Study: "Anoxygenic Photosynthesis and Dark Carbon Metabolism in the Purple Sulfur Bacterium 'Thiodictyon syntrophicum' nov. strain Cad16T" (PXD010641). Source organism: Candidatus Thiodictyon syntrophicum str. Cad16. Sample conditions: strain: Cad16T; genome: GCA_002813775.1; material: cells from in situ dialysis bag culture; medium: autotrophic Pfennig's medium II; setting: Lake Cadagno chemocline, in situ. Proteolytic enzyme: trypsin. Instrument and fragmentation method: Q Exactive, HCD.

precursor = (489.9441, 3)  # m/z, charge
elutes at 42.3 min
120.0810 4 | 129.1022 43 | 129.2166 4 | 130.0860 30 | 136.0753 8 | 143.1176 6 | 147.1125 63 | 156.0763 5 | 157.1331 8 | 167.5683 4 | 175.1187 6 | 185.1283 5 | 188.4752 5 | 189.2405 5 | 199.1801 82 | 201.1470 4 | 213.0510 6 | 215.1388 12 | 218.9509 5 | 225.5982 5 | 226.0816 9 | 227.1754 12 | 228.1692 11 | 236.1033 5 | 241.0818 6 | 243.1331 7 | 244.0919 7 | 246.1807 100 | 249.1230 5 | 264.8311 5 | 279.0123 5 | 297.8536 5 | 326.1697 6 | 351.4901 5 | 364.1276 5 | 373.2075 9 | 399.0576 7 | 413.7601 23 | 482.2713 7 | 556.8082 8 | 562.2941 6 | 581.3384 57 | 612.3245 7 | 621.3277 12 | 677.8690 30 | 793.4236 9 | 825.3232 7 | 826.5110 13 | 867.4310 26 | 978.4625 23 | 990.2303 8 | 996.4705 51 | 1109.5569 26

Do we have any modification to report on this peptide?
Modifications to report: none.

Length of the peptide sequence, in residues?
It contains 13 residues.

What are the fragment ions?
- 147.1125: y1 +K
- 246.1807: y2 +V
- 826.5110: y7
- 413.7601: y7²⁺
- 556.8082: y10²⁺ +NGD
- 621.3277: y11²⁺ +E
- 677.8690: y12²⁺ +L
- 227.1754: b2 +IL
- 129.1022: y1-H2O
- 130.0860: y1-NH3
- 228.1692: y2-H2O
- 612.3245: y11-H2O²⁺
- 199.1801: a2
- 215.1388: LE-CO internal
- 226.0816: EN-H2O internal
- 243.1331: LE internal
- 244.0919: EN internal
- 326.1697: PLD internal
- 482.2713: RPLD internal

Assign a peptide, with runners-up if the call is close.
ILENGDVRPLDVK (very strong, 99%)

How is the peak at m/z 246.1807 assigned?
The ion observed at m/z 246.1807 is y2. It represents the last 2 residues (VK), charge 1+.